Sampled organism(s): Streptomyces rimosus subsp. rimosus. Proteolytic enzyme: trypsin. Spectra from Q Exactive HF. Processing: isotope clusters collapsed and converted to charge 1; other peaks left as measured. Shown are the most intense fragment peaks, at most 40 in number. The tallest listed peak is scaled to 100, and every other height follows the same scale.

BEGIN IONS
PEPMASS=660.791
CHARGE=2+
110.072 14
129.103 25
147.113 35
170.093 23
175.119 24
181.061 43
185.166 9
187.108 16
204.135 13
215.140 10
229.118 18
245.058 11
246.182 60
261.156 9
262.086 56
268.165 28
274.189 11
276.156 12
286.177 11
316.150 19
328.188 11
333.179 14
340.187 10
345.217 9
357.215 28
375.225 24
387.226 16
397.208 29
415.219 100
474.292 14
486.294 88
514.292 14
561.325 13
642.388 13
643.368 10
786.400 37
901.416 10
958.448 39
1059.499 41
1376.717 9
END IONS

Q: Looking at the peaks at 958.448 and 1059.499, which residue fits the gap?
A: They sit 101.051 apart, and that matches threonine (T) (residue mass 101.048).

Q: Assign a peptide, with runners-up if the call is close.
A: NM(ox)TGDGGGEPLEK
Reliability: confident, 99%

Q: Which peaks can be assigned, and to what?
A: {"129.103": "y1-H2O", "147.113": "y1", "245.058": "b2-NH3", "262.086": "b2", "276.156": "y2", "340.187": "internal EPL", "397.208": "internal GEPL", "486.294": "y4", "786.400": "y8", "958.448": "y10", "1059.499": "y11"}

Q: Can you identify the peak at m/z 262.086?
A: Peak at m/z 262.086, assigned b2: the first 2 residues (NM), charge 1+.